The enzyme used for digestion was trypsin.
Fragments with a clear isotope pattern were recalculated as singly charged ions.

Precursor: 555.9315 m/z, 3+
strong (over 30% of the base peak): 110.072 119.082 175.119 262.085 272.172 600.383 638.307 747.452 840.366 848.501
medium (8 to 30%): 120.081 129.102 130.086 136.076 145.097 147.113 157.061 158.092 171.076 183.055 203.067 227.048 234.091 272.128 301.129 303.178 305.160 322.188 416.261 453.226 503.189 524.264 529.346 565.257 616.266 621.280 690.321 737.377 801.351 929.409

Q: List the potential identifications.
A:
#1 SDYHLGQQVNAMFR 0.99

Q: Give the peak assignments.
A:
- imm. H, 110.072
- imm. F, 120.081
- imm. Y, 136.076
- y1-NH3, 158.092
- y1, 175.119
- b2, 203.067
- y2-NH3, 305.160
- y2, 322.188
- y3, 453.226
- b4, 503.189
- y4, 524.264
- b5, 616.266
- y5-NH3, 621.280
- y5, 638.307
- y6, 737.377
- b7, 801.351
- b8, 929.409

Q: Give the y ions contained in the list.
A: y1, y2, y3, y4, y5 and y6.